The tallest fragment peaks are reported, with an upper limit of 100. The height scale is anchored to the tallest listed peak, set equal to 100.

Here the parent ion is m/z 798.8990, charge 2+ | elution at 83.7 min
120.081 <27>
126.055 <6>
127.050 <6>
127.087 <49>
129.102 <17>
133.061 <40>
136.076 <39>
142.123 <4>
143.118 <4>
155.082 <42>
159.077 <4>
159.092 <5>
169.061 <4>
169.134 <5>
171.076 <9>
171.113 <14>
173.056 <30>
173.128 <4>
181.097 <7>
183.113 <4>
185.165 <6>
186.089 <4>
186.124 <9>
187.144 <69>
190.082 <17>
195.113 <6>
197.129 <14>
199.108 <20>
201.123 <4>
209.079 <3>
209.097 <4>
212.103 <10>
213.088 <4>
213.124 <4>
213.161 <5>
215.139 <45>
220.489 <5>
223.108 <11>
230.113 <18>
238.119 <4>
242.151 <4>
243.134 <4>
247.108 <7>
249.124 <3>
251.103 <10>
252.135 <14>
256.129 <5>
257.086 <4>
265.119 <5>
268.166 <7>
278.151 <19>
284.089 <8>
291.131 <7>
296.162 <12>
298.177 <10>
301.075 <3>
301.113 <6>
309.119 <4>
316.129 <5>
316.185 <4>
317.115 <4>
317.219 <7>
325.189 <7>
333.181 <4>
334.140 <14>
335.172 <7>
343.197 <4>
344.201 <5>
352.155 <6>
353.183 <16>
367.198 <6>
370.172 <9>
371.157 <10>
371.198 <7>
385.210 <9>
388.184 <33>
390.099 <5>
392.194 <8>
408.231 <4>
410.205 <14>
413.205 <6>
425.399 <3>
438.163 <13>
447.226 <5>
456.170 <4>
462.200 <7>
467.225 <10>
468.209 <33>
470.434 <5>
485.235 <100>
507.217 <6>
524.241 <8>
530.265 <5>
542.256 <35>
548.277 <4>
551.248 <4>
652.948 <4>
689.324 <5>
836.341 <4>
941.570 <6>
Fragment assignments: 120.081 imm F, 127.087 internal GP-CO, 133.061 y1, 136.076 imm Y, 155.082 internal GP, 159.077 internal TG, 171.113 internal PT-CO, 173.056 y2-NH3, 181.097 internal PT-H2O, 187.144 a2, 190.082 y2, 195.113 internal PP, 197.129 b2-H2O, 199.108 internal PT, 212.103 internal TQ-H2O, 215.139 b2, 223.108 internal SY-CO, 230.113 internal TQ, 238.119 internal PTG-H2O, 242.151 internal QI, 247.108 internal YT-H2O, 251.103 internal SY, 252.135 internal GPP, 256.129 internal PTG, 265.119 internal YT, 278.151 internal PPT-H2O, 291.131 y3, 296.162 internal PPT, 298.177 b3-H2O, 316.185 b3, 325.189 internal TQI-H2O, 343.197 internal TQI, 353.183 internal GPPT, 370.172 y4-H2O, 371.157 y4-NH3, 385.210 b4-H2O, 388.184 y4, 467.225 y5-H2O, 468.209 y5-NH3, 485.235 y5, 524.241 y6-H2O, 542.256 y6, 548.277 b5-H2O, 689.324 y7
Putative peptide: TLTSYTQIFGPPTGN
Confidence: 99%
PTMs: none
Precursor error: +0.2 ppm
Matched intensity: 72%
Source protein: Hemolysin Ahh1 (ahh1, A0ABT7PUF9)
Residues: 607-621
Observed mass: 1595.783 Da
Order not shown by the fragments: T1-L2, S4-I8

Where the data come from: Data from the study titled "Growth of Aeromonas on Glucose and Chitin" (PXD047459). Species listed for the study: Aeromonas bestiarum and Aeromonas rivuli. Proteins were digested with trypsin. The instrument was Q Exactive HF, and the fragmentation method was HCD.